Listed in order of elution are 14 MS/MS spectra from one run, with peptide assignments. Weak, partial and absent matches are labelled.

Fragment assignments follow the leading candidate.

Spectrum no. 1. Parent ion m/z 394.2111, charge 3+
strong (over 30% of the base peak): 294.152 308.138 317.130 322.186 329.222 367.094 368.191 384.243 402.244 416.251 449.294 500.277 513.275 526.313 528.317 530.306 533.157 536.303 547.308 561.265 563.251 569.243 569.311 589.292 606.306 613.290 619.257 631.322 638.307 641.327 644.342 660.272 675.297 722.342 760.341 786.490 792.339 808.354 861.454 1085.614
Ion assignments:
402.244: y3
530.306: y4
644.342: y5
322.186: b3
513.275: y4-NH3
Proposed peptide: AIHNTNQNLR - fairly high
Formula: C48H81N19O16 | Calculated mass: 1179.6109 Da | Explained intensity: 15% | Order not fixed by the main ion series: A1-H3, N4-T5, N8-R10

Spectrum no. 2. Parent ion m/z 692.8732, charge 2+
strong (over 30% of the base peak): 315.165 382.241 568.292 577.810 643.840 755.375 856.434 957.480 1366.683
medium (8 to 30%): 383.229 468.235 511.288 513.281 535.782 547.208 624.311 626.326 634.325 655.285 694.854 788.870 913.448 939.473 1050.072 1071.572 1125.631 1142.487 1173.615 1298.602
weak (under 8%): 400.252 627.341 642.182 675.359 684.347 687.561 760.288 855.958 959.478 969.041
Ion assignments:
626.326: y5
755.375: y6
856.434: y7
957.480: y8
535.782: y9²⁺
315.165: b3
939.473: y8-H2O
634.325: y11-H2O²⁺
511.288: b5-H2O
684.347: precursor-NH3²⁺
Proposed peptide: VNTITTENLHSR - fairly high
Formula: C57H97N19O21 | Calculated mass: 1383.7106 Da | Explained intensity: 40% | Order not fixed by the main ion series: V1-T3, N8-R12

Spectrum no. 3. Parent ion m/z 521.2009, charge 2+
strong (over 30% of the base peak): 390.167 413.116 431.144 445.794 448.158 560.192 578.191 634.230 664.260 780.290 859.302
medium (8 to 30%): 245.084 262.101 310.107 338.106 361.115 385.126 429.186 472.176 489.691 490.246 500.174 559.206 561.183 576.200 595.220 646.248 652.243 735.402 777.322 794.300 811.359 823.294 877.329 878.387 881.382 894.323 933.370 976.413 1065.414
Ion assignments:
262.101: y2
390.167: y3
361.115: b3
448.158: b4
595.220: b5
652.243: b6
780.290: b7
664.260: y6-NH3
794.300: y7-H2O
578.191: b5-NH3
634.230: b6-H2O
877.329: b8-NH3
Proposed peptide: DNMSFGQNE - fairly high
Formula: C41H60N12O18S | Calculated mass: 1040.3869 Da | Explained intensity: 33% | Order not fixed by the main ion series: D1-M3, N8-E9

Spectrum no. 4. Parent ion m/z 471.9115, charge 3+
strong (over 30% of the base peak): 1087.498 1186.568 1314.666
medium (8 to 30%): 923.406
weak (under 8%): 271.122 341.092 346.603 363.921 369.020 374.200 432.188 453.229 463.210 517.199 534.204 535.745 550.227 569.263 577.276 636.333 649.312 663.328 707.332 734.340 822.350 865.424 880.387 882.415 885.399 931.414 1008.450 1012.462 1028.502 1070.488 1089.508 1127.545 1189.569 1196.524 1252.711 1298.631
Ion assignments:
453.229: y3
1087.498: y8
1186.568: y9
1314.666: y10
707.332: y5-NH3
822.350: y6-NH3
923.406: y7-NH3
1070.488: y8-NH3
535.745: y8-NH3²⁺
649.312: y10-NH3²⁺
Proposed peptide: VKVFTDRDFMR - fairly high
Formula: C63H100N18O17S | Calculated mass: 1412.7235 Da | Explained intensity: 76% | Order not fixed by the main ion series: F4-D8, F9-R11

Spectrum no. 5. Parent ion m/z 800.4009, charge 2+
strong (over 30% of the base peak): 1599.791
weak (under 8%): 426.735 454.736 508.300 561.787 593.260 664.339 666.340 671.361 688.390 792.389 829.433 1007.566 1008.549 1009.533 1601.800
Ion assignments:
688.390: y5
454.736: y7²⁺
561.787: y9²⁺
593.260: b6
508.300: y4-NH3
671.361: y5-NH3
1599.791: precursor
Proposed peptide: FSSGVDVGYYPRPR - fairly high
Formula: C73H106N20O21 | Calculated mass: 1598.7841 Da | Explained intensity: 84% | Order not fixed by the main ion series: F1-V5, G8-Y9, Y10-R14

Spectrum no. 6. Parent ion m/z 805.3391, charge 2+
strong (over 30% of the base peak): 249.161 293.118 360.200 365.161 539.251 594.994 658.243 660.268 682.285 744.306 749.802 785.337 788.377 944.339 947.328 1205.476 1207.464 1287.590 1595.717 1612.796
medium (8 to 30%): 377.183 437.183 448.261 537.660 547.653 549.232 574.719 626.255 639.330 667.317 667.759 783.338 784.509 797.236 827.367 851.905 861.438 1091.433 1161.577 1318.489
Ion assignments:
539.251: y5
783.338: y7
1205.476: y10
667.317: b5
249.161: a2
Proposed peptide: LYQDFC(cam)PM(ox)YDGGK - fairly high
Formula: C71H100N16O23S2 | Calculated mass: 1608.6589 Da | Explained intensity: 14% | Order not fixed by the main ion series: L1-Q3, D4-F5, P7-M8, Y9-K13

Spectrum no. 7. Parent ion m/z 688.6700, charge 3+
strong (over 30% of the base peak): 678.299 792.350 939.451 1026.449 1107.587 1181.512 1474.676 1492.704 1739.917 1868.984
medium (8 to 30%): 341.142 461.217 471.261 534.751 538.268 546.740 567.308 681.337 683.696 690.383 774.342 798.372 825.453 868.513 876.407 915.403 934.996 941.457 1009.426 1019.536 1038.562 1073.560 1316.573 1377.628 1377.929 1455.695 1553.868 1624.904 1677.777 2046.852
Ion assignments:
678.299: y6
792.350: y7
1026.449: y9
1492.704: y14
876.407: y17²⁺
471.261: b5
825.453: b9
1038.562: b11
774.342: y7-H2O
1009.426: y9-NH3
1377.628: y13-H2O
1474.676: y14-H2O
1677.777: y16-NH3
1107.587: b12-H2O
Proposed peptide: ALQGTTPGVNVSFNSGNMNR - fairly high
Formula: C85H138N28O30S | Calculated mass: 2062.9854 Da | Explained intensity: 39% | Order not fixed by the main ion series: A1-Q3, G4-T5, P7-V9, N10-V11, S12-F13, S15-R20

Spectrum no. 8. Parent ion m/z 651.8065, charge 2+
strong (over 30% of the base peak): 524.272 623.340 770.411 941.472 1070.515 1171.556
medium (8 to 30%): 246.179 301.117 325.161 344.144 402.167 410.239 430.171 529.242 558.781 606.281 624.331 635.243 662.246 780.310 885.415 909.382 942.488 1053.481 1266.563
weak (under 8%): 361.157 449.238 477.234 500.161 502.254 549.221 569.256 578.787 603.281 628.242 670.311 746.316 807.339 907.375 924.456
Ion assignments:
246.179: y2
524.272: y4
623.340: y5
770.411: y6
941.472: y8
1070.515: y9
1171.556: y10
1053.481: y9-NH3
477.234: int VDYV
Proposed peptide: MTEGNFVDYVK - high
Formula: C58H87N13O19S | Calculated mass: 1301.5962 Da | Explained intensity: 57% | Order not fixed by the main ion series: G4-N5, D8-Y9, V10-K11

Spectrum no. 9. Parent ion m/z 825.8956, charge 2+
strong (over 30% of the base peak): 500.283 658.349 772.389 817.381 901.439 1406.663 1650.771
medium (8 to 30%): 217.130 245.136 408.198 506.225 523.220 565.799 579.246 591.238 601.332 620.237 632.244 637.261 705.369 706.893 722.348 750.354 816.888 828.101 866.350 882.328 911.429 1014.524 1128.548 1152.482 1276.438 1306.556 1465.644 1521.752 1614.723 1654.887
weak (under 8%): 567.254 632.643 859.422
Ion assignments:
500.283: y4
601.332: y5
658.349: y6
772.389: y7
901.439: y8
1014.524: y9
1128.548: y10
1406.663: y12
245.136: b2
408.198: b3
523.220: b4
637.261: b5
750.354: b6
620.237: b5-NH3
816.888: precursor-H2O²⁺
817.381: precursor-NH3²⁺
506.225: int LYDN
Proposed peptide: MLYDNIENGTPIDR - high
Formula: C70H111N19O25S | Calculated mass: 1649.7719 Da | Explained intensity: 61% | Order not fixed by the main ion series: M1-L2, P11-R14

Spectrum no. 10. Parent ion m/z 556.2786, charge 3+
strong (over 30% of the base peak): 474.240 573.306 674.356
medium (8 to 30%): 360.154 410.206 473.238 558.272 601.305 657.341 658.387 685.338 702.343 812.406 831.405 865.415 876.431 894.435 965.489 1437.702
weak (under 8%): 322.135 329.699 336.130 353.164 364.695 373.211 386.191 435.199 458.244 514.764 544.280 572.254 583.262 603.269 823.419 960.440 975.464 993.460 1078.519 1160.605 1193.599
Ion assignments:
573.306: y5
674.356: y6
894.435: y8
965.489: y9
1437.702: y13
474.240: b4
702.343: b6
993.460: b9
1193.599: b11
657.341: y6-NH3
410.206: y7-H2O²⁺
876.431: y8-H2O
812.406: b8-H2O
975.464: b9-H2O
360.154: int PFD
473.238: int PFDL
Proposed peptide: TQPFDLAGYTVGQNR - high
Formula: C73H111N21O24 | Calculated mass: 1665.8111 Da | Explained intensity: 65% | Order not fixed by the main ion series: T1-Q2, P3-F4, D5-L6, G8-Y9, G12-R15

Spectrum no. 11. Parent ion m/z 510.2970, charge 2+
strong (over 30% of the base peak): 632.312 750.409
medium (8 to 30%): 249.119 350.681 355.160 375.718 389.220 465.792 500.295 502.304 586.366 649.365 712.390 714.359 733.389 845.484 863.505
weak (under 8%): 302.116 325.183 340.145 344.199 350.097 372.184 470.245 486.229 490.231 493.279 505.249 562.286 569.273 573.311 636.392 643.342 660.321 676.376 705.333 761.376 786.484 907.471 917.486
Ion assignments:
389.220: y3
502.304: y4
649.365: y5
325.183: y5²⁺
750.409: y6
375.718: y6²⁺
863.505: y7
372.184: y3-NH3
733.389: y6-NH3
845.484: y7-H2O
500.295: b5-H2O
Proposed peptide: GVLTFLNQK - high
Formula: C47H78N12O13 | Calculated mass: 1018.5811 Da | Explained intensity: 52% | Order not fixed by the main ion series: G1-V2, N7-K9

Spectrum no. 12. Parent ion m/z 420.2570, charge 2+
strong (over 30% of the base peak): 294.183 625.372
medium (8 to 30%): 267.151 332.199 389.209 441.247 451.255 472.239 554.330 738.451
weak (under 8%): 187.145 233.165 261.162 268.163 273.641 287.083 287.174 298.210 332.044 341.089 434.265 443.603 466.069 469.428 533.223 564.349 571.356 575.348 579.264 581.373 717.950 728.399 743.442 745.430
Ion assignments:
294.183: y2
441.247: y3
554.330: y4
625.372: y5
738.451: y6
268.163: b3-H2O
187.145: a2
298.210: int LAL
Proposed peptide: TLALFFK - high
Formula: C43H66N8O9 | Calculated mass: 838.4953 Da | Explained intensity: 56% | Order not fixed by the main ion series: F6-K7

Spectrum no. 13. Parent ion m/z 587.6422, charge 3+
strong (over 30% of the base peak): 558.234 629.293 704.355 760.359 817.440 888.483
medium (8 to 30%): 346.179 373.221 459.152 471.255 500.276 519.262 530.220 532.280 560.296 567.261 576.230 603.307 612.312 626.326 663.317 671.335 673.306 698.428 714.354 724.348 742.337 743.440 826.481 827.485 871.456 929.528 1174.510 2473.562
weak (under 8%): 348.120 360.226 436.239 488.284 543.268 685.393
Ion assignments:
360.226: y3
488.284: y4
603.307: y5
704.355: y6
817.440: y7
888.483: y8
348.120: b3
576.230: b5
760.359: b7
471.255: y4-NH3
871.456: y8-NH3
459.152: b4-H2O
742.337: b7-H2O
Proposed peptide: EMSEVLAIALTDQNVK - low; else EMSEVLALALTDQNVK - low

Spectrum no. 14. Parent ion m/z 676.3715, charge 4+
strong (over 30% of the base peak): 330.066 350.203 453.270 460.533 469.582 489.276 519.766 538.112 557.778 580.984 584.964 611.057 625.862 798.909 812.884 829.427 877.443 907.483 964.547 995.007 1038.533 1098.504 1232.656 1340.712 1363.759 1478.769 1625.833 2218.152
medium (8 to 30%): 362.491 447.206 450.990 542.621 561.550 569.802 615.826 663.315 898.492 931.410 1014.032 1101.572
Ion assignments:
907.483: y9
1038.533: y10
519.766: y10²⁺
1363.759: y13
1478.769: y14
1625.833: y15
542.621: y15³⁺
898.492: y17²⁺
453.270: b4
964.547: b9
1232.656: y12-H2O
489.276: int LFDI
Proposed peptide: IIPEIINNGLFDILVMGTHGHTGLK - fairly high
Formula: C123H200N32O34S | Calculated mass: 2701.4625 Da | Explained intensity: 38% | Order not fixed by the main ion series: I1-E4, I5-N8, I13-V15, G17-K25

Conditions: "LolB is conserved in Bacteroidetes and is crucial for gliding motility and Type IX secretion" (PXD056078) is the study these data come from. This one is from Flavobacterium johnsoniae. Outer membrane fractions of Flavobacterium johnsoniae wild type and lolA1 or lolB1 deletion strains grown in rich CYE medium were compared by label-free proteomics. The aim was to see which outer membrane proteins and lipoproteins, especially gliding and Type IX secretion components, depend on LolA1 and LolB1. Protein digestion was performed with trypsin. Measurements were performed with timsTOF Pro as the instrument.